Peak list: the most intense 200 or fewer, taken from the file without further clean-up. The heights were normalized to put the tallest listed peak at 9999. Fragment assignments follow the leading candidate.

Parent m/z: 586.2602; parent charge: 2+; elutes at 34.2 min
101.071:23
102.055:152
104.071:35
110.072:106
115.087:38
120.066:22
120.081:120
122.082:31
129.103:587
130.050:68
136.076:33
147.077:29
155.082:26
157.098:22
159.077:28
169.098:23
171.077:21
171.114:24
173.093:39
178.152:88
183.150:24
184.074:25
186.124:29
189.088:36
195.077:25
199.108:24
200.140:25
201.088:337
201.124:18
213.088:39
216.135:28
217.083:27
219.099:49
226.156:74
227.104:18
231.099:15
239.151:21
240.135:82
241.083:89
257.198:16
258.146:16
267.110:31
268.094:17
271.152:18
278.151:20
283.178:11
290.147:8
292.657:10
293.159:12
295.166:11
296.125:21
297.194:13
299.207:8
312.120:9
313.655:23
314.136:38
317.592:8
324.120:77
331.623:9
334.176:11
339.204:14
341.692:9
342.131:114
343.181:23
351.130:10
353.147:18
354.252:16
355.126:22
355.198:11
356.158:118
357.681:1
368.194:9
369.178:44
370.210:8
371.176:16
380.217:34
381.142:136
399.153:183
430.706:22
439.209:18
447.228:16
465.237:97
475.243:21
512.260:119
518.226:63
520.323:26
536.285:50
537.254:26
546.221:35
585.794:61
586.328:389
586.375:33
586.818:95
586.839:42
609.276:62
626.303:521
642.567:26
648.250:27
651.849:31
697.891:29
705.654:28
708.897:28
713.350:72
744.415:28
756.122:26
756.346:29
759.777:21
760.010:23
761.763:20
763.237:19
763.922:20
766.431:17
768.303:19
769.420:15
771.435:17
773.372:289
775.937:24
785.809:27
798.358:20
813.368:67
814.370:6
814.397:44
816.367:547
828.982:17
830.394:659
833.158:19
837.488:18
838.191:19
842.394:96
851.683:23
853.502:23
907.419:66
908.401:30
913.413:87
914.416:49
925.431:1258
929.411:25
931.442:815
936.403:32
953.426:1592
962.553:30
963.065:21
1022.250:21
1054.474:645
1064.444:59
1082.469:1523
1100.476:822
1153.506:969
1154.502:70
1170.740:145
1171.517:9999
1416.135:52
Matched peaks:
imm. Q 101.07
imm. E 102.06
imm. H 110.07
imm. F 120.08
y2-H2O 201.09
a2 213.09
y2 219.10
b2 241.08
y5(2+) 313.66
a3 314.14
b3-H2O 324.12
b3 342.13
y3 356.16
b4-H2O 381.14
b4 399.15
internal GFNR 475.24
y4 512.26
a5 518.23
internal NRHE 537.25
b5 546.22
y5-NH3 609.28
y5 626.30
y6-NH3 756.35
y6 773.37
b7-H2O 798.36
y7-NH3 813.37
y7-NH3+i 814.37
b7 816.37
y7 830.39
a8 925.43
y8 931.44
b8-NH3 936.40
b8 953.43
a9 1054.47
b9 1082.47
prec 1171.52
Candidate sequences:
* (-17.03)-QETGFNRHEA	99%
Monoisotopic mass: 1170.5054 Da | Share of listed intensity explained: 76% | Backbone bonds with an ion: 8 of 9 | Protein match: E3 ubiquitin-protein ligase Praja-2 (PJA2, O43164) | Protein positions: 329-338 | Order not shown by the fragments: Q1-E2

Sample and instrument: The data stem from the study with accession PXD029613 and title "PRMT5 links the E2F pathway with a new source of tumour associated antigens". Sample origin: Homo sapiens. Immunopeptidomics of HLA class I peptides from HCT116 colon cancer cells treated with the PRMT5 inhibitor T1-44 or DMSO vehicle. The aim is to find retained-intron-derived peptides presented on MHC class I after PRMT5 inhibition. Recorded for this sample: strain: HCT116; material: colon cancer cells. Protease treatment was omitted before the peptides were measured. Instrument used: Orbitrap Fusion Lumos.